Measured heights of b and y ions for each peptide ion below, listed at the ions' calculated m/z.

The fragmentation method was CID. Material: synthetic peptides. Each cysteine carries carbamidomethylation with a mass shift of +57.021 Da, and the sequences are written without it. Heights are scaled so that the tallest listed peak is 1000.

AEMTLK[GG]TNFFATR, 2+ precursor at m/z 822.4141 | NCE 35
    276.167;80 <y2>
    332.127;50 <b3>
    347.204;180 <y3>
    428.719;20 <y7++>
    433.175;80 <b4>
    494.272;390 <y4>
    502.247;30 <b8++>
    546.259;140 <b5>
    549.788;110 <y8++>
    575.782;10 <b9++>
    606.330;130 <y9++>
    641.341;210 <y5>
    649.316;10 <b10++>
    656.854;430 <y10++>
    684.834;20 <b11++>
    722.374;630 <y11++>
    735.358;20 <b12++>
    755.383;390 <y6>
    786.896;80 <y12++>
    788.397;430 <b6>
    856.431;1000 <y7>
    889.445;120 <b7>
    1003.488;60 <b8>
    1098.569;750 <y8>
    1150.556;150 <b9>
    1211.653;180 <y9>
    1297.625;130 <b10>
    1312.701;100 <y10>
    1368.662;80 <b11>
    1443.741;20 <y11>
    1469.709;80 <b12>

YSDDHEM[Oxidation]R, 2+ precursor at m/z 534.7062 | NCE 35
    175.119;179 <y1>
    251.103;322 <b2>
    294.632;143 <y4++>
    322.154;393 <y2>
    352.145;143 <y5++>
    366.130;71 <b3>
    409.659;786 <y6++>
    447.650;71 <b7++>
    451.197;322 <y3>
    453.175;1000 <y7++>
    481.157;571 <b4>
    588.256;607 <y4>
    618.215;357 <b5>
    703.283;500 <y5>
    747.258;643 <b6>
    818.310;500 <y6>
    894.293;143 <b7>
    905.342;107 <y7>

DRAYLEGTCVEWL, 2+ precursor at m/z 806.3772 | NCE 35
    272.135;20 <b2>
    318.181;130 <y2>
    447.224;40 <y3>
    506.236;60 <b4>
    546.292;20 <y4>
    619.320;160 <b5>
    647.790;120 <b11++>
    706.323;90 <y5>
    740.830;1000 <b12++>
    748.362;210 <b6>
    864.392;90 <y7>
    906.432;130 <b8>
    993.435;90 <y8>
    1066.462;60 <b9>
    1106.519;60 <y9>
    1165.531;250 <b10>
    1269.582;10 <y10>
    1294.573;500 <b11>
    1340.619;20 <y11>

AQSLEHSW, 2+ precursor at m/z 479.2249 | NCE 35
    200.103;318 <b2>
    205.097;80 <y1>
    287.135;68 <b3>
    292.129;57 <y2>
    377.180;45 <b7++>
    400.219;45 <b4>
    429.188;68 <y3>
    443.706;102 <y7++>
    529.262;23 <b5>
    558.231;114 <y4>
    666.321;34 <b6>
    671.315;148 <y5>
    753.353;80 <b7>
    758.347;1000 <y6>

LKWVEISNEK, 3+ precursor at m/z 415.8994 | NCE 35
    147.113;30 <y1>
    239.119;60 <y4++>
    242.186;60 <b2>
    264.171;20 <b4++>
    276.155;30 <y2>
    295.661;330 <y5++>
    328.692;410 <b5++>
    360.182;40 <y6++>
    385.234;280 <b6++>
    390.198;130 <y3>
    409.716;140 <y7++>
    428.266;30 <b3>
    477.230;1000 <y4>
    485.771;30 <b8++>
    502.756;90 <y8++>
    527.334;150 <b4>
    550.293;30 <b9++>
    566.803;240 <y9++>
    590.314;690 <y5>
    656.377;380 <b5>
    719.357;80 <y6>
    769.461;30 <b6>

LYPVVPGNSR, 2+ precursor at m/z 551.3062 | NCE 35
    277.155;40 <b2>
    413.233;1000 <y8++>
    473.276;10 <b4>
    530.268;120 <y5>
    572.344;70 <b5>
    629.337;40 <y6>
    825.458;130 <y8>